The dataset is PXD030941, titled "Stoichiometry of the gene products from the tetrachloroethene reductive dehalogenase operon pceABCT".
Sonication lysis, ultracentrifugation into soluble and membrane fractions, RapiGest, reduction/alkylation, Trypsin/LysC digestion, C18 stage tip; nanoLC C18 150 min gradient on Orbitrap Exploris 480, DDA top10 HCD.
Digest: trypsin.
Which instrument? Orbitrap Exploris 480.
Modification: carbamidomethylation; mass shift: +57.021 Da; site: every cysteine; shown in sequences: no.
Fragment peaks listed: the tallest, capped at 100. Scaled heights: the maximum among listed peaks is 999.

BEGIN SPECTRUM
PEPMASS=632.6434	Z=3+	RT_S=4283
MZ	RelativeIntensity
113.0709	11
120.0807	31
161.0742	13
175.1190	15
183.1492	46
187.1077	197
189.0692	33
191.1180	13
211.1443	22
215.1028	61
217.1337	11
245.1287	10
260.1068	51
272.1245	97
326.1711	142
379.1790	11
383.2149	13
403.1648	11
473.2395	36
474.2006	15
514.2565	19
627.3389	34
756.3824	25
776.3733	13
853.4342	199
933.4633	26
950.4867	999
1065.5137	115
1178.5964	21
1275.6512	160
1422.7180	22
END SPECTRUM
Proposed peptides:
#1 DVGMAFPLDPPELMAHR [near certain]
Modified residues: none | Monoisotopic mass: 1894.9070 Da | Intensity explained: 98% | Backbone bonds with an ion: 14 of 16 | Precursor neutral mass: 1894.908 Da | Peptide ends: one end was not made by the enzyme
Annotated peaks: 120.0807 is F immonium; 161.0742 is internal-GM-CO; 175.1190 is y1; 183.1492 is internal-PL-CO; 187.1077 is a2; 189.0692 is internal-GM; 211.1443 is internal-PL; 215.1028 is b2; 217.1337 is internal-FP-CO; 245.1287 is internal-FP; 260.1068 is internal-GMA; 272.1245 is b3; 326.1711 is internal-PLD; 383.2149 is y3; 403.1648 is b4; 473.2395 is internal-FPLD; 474.2006 is b5; 514.2565 is y4; 627.3389 is y5; 756.3824 is y6; 853.4342 is y7; 933.4633 is y8-NH3; 950.4867 is y8; 1065.5137 is y9; 1178.5964 is y10; 1275.6512 is y11; 1422.7180 is y12